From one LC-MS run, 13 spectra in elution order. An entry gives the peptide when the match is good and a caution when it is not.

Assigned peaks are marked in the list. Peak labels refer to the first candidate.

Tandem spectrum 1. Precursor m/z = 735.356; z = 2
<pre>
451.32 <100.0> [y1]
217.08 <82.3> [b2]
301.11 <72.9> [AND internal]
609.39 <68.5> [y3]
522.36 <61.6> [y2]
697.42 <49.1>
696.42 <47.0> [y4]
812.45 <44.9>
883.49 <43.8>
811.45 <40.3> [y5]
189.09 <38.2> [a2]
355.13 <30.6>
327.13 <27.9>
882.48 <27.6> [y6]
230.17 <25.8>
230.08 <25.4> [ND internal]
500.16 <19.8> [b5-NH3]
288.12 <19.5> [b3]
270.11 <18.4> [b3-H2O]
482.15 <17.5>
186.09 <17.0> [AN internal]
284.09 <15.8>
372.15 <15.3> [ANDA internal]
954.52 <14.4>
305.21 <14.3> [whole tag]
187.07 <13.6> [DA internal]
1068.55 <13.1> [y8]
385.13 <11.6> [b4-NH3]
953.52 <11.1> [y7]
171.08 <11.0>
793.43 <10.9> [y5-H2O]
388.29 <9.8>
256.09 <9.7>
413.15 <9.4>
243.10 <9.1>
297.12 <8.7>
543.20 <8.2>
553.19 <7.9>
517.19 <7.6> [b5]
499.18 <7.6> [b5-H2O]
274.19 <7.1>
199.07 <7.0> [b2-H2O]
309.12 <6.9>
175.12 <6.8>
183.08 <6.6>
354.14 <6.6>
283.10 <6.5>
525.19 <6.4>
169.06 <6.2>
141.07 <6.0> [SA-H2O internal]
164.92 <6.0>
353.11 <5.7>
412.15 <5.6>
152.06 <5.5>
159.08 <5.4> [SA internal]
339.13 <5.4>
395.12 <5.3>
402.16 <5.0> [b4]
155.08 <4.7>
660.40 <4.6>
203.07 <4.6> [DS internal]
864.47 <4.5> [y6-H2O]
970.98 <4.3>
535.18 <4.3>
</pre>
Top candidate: SEANDAADSSAK[+304.2071]
Reliability: confident

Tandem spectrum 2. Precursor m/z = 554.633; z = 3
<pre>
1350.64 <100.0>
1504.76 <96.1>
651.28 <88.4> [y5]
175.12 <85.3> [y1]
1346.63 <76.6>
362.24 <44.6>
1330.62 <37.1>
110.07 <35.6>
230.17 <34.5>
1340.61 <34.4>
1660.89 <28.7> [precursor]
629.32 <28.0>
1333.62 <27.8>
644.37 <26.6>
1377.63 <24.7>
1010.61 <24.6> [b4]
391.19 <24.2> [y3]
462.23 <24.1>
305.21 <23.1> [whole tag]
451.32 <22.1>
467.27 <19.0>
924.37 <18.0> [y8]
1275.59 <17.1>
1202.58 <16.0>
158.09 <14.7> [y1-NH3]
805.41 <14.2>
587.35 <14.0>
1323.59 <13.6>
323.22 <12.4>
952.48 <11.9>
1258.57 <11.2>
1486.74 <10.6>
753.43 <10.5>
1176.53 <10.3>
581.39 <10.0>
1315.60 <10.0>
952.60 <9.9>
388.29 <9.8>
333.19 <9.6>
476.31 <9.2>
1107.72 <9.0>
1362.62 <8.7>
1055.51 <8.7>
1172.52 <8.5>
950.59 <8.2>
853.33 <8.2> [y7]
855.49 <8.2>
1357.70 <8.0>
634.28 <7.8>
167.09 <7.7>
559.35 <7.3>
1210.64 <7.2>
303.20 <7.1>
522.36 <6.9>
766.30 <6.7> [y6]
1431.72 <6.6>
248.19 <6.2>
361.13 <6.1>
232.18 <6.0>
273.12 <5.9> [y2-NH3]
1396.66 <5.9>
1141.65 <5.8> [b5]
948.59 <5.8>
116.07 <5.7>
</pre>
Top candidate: [+304.2071]-K[+304.2071]ASDMETDR picked at isotope +1
Reliability: confident

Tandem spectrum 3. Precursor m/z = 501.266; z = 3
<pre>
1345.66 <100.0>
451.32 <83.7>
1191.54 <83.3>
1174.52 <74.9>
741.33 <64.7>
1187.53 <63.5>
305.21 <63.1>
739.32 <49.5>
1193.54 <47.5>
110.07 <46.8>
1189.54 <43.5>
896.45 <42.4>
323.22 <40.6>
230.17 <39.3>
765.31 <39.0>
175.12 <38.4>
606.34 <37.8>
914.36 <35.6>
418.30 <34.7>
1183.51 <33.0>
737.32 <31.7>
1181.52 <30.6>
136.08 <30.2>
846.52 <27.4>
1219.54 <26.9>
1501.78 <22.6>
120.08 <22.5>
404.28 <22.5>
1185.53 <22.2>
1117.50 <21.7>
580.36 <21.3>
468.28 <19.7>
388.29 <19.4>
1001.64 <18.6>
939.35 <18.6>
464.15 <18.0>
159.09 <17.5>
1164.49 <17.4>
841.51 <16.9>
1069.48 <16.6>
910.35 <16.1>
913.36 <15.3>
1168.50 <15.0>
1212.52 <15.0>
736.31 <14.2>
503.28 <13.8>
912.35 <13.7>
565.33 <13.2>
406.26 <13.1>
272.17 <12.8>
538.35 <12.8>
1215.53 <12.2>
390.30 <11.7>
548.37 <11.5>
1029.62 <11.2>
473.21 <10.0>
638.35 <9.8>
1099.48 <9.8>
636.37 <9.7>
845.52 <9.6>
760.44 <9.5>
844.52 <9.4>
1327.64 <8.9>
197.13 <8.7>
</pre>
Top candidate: no confident match

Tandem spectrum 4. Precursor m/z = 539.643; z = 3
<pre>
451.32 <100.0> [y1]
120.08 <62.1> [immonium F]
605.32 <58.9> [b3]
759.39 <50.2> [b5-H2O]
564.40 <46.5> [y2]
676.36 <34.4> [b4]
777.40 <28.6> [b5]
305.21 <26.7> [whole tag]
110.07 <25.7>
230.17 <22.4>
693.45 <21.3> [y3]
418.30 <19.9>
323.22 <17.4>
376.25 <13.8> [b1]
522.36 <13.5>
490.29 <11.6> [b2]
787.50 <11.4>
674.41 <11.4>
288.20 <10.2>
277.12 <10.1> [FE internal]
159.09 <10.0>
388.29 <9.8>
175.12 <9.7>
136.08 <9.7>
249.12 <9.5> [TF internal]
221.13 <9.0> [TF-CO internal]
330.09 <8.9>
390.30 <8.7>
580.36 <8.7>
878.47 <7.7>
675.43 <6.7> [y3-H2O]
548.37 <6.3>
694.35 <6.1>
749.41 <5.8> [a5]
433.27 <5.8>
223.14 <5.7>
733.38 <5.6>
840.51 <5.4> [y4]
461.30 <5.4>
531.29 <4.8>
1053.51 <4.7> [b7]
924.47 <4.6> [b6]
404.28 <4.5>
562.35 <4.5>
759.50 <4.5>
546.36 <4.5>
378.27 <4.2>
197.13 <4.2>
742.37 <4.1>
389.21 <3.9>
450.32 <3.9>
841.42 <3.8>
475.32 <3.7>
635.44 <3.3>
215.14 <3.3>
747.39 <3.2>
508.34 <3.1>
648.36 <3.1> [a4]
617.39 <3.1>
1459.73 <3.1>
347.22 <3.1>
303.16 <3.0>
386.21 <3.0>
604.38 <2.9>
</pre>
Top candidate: [+304.2071]-ANDATFEIK[+304.2071]
Reliability: confident

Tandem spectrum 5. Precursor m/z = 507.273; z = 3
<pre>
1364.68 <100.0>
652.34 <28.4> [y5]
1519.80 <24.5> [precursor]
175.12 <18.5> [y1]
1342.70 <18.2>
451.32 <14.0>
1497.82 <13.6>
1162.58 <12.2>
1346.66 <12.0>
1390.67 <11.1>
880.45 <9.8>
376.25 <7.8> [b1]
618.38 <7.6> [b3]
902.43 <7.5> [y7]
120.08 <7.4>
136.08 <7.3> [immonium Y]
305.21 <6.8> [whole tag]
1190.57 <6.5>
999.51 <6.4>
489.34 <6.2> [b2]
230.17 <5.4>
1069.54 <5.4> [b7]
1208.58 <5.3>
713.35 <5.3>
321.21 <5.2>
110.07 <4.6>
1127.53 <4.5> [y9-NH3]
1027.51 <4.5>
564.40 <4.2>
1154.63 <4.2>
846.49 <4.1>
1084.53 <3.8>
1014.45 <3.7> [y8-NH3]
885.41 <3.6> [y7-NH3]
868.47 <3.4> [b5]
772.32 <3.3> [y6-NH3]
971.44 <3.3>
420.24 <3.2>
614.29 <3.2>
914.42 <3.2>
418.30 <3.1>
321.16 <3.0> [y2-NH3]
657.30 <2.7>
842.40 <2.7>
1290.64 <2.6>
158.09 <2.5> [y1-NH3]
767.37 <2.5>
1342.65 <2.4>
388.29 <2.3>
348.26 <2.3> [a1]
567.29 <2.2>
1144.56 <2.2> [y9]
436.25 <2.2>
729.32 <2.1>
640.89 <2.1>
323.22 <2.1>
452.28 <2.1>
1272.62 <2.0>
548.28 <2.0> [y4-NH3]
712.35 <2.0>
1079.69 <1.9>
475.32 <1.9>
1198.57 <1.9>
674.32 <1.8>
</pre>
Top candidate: [+304.2071]-ALELDSNLYR with a sodium ion in place of a proton (+21.982 Da) (unlocalised)
Reliability: probable

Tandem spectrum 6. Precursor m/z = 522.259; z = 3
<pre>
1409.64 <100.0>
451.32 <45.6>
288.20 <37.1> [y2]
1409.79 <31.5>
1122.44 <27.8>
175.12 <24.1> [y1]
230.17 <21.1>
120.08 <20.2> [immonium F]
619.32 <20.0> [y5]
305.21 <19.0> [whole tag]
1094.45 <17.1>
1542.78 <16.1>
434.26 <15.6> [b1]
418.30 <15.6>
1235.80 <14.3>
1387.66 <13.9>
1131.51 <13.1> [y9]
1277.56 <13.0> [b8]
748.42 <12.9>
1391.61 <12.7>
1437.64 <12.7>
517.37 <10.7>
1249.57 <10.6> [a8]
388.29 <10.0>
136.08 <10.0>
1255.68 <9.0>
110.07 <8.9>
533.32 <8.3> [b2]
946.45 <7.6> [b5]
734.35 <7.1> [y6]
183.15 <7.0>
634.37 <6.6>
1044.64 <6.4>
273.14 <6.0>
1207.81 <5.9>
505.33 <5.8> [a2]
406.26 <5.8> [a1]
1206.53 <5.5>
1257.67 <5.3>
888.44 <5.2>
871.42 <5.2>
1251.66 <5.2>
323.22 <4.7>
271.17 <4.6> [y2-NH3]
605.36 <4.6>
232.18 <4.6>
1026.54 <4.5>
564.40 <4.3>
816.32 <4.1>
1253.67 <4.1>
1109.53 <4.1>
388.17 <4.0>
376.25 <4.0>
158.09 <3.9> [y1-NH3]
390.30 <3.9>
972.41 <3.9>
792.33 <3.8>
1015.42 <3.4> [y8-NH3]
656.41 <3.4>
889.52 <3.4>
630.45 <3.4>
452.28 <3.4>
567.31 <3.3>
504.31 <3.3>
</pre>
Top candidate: [+304.2071]-EVFEDAMEIR plus a sodium ion in place of a proton (+21.982 Da), site not determined
Reliability: probable

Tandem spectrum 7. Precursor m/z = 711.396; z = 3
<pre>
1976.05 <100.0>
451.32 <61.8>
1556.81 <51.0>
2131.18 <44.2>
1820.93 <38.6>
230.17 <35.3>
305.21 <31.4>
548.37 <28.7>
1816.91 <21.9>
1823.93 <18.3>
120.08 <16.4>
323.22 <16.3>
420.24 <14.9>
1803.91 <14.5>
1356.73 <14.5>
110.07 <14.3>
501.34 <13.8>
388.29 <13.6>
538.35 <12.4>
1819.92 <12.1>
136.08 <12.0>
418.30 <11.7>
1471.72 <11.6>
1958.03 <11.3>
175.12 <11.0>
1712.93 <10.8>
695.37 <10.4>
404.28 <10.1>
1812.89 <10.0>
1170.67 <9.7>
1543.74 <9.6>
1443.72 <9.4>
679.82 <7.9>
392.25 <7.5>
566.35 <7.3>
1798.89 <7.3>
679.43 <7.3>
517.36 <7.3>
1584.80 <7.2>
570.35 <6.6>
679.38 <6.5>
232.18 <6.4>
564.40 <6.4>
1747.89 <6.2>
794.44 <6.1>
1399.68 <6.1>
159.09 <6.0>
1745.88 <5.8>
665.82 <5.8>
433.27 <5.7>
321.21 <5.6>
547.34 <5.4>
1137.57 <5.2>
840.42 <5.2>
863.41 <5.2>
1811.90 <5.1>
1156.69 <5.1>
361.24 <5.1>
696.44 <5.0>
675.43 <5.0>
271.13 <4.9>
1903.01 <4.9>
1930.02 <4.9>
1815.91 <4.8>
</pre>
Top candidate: no peptide assigned

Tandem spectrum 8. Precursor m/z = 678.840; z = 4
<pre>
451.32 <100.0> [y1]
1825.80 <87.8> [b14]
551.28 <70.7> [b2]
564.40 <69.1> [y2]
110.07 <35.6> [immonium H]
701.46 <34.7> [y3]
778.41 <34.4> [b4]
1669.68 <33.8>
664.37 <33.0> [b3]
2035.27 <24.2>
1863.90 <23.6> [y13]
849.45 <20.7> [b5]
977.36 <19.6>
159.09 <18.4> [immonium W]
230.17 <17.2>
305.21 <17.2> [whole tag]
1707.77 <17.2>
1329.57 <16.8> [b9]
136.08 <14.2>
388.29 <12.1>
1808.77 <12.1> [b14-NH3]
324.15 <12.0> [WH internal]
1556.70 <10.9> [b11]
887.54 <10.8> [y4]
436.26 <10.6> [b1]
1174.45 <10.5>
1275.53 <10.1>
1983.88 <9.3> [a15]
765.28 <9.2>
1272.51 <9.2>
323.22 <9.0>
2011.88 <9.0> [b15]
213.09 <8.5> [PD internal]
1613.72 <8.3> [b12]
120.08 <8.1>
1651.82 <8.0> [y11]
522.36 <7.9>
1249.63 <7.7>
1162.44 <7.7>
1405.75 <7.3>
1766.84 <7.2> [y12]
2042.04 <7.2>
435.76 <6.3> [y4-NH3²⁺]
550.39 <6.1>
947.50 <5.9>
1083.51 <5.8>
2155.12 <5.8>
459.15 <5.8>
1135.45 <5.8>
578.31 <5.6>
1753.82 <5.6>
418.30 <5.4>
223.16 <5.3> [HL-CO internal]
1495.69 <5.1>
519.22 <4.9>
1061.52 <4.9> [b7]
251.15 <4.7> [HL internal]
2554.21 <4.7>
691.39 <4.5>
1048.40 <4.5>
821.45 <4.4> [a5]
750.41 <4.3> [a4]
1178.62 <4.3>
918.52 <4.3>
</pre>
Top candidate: [+304.2071]-MDINAPDMDVQGPDWHLK[+304.2071] + a sodium ion in place of a proton (+21.982 Da) (site open)
Reliability: probable

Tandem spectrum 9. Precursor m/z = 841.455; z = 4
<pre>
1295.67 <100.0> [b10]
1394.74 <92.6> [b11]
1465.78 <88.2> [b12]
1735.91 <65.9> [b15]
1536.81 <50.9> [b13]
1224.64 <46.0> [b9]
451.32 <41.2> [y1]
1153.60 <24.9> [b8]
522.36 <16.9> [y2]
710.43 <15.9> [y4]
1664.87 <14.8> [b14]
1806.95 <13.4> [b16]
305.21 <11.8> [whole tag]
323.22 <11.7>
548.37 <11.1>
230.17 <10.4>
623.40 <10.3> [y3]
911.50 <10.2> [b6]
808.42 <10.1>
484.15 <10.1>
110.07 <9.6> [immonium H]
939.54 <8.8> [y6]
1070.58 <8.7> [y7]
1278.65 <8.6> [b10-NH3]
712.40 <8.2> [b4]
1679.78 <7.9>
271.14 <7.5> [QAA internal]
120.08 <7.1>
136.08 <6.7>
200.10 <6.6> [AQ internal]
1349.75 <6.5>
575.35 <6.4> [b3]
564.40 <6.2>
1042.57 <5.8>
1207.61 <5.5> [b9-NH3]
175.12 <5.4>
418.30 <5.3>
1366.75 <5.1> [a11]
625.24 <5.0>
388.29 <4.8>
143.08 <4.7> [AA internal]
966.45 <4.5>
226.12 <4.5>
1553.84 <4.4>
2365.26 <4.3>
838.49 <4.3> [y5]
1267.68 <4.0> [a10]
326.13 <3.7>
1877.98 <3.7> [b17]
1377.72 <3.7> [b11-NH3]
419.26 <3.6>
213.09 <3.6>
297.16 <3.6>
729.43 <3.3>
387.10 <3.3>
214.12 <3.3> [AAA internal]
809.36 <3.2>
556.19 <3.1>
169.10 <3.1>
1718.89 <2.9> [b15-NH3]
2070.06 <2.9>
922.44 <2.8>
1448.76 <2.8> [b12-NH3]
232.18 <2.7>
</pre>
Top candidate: [+304.2071]-AAQHQANQAAVAAQAAAAAATVMTQSTAK[+304.2071] picked at isotope +2
Reliability: confident

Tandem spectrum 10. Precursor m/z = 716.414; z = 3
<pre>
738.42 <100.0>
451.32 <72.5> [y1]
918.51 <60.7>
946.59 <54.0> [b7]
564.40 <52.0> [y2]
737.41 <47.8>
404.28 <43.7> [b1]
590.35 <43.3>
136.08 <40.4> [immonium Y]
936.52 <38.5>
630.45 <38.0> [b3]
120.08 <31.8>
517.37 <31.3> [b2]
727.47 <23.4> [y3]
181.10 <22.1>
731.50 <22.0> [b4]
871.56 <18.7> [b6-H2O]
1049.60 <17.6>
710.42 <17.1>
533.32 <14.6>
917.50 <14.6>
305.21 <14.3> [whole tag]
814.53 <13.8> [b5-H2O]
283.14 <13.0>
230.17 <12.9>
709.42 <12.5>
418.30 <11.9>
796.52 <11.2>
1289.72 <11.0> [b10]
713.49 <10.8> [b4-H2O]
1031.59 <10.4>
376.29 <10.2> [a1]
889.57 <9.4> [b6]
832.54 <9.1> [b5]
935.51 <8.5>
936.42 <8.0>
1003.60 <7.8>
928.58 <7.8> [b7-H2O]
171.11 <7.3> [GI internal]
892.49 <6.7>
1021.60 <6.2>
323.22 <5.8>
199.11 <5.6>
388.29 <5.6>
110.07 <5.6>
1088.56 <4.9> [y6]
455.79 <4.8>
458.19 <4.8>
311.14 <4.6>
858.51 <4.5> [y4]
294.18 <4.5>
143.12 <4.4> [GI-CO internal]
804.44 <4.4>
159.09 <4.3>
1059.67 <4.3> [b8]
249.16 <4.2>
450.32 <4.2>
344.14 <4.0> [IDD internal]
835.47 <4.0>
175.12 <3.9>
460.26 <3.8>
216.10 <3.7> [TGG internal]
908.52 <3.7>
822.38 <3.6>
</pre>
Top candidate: [+304.2071]-VILTTGGIDDMYLK[+304.2071]
Reliability: confident

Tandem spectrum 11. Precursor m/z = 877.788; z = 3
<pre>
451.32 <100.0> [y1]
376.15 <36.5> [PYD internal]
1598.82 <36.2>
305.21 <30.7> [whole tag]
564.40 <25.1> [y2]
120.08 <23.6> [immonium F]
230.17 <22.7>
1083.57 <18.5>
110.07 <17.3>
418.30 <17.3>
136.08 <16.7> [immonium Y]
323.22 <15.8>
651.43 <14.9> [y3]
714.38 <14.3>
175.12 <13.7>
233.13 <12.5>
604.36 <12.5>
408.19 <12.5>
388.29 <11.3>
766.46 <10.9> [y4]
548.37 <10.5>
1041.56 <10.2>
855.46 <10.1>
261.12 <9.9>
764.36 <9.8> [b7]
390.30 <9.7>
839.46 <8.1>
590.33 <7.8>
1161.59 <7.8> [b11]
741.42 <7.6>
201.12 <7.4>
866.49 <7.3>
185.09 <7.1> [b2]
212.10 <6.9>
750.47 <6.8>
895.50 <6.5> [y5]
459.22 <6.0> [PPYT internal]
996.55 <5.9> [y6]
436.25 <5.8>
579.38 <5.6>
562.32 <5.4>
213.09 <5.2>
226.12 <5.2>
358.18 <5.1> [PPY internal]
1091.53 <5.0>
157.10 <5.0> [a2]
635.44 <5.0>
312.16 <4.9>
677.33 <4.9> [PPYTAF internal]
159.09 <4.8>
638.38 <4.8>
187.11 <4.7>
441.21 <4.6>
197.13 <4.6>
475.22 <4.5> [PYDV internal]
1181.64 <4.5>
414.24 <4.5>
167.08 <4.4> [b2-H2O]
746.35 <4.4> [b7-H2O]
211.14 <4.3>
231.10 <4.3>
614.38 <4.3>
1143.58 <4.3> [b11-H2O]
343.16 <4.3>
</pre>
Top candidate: SPPYTAFLGNLPYDVTEDSIK[+304.2071]
Reliability: probable

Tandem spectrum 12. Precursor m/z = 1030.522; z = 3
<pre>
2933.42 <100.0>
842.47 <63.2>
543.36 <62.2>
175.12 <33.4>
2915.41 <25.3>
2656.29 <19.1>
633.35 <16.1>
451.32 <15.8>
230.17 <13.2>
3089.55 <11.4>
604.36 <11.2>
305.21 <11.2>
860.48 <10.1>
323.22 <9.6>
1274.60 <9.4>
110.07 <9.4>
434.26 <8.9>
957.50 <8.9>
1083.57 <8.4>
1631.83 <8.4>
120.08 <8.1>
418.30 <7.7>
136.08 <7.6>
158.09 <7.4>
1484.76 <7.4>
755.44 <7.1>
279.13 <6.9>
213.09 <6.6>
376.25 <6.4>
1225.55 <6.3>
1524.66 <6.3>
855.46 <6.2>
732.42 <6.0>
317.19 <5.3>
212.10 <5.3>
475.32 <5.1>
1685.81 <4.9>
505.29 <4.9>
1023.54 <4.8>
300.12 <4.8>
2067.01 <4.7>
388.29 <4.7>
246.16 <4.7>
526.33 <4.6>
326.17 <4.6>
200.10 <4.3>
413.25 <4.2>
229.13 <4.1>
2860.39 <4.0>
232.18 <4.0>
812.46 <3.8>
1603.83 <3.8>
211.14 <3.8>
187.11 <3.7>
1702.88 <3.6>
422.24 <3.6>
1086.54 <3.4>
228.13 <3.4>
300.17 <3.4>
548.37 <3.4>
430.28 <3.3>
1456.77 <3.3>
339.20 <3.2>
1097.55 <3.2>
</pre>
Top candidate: no reliable match

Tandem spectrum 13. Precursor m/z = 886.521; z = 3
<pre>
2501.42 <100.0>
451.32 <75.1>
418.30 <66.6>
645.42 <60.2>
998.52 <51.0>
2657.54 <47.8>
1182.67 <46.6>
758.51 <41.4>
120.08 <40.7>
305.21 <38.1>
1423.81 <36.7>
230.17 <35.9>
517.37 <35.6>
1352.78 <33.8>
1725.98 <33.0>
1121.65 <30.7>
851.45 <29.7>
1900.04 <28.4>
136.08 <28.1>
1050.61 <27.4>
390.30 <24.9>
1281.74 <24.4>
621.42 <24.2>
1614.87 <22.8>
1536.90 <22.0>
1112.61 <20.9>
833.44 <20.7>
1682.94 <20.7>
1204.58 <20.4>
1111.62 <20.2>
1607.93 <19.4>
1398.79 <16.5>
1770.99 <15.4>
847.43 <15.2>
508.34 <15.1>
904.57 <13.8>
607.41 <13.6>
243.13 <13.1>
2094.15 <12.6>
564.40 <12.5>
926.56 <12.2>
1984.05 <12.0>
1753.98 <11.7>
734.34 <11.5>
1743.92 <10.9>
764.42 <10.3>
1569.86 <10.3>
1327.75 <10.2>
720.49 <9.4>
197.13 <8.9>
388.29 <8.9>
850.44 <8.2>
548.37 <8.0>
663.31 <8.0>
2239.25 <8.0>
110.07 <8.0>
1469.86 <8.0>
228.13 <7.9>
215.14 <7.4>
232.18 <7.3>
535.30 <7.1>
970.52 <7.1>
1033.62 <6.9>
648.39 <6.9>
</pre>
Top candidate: no confident match

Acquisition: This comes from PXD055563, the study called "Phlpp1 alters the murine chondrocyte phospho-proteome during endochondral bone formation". Sample origin: Mus musculus. Experimental condition: material: chondrocytes; extract: total protein (unenriched); fraction: 01. The protein sample was treated with trypsin for digestion. The instrument used was Orbitrap Fusion Lumos.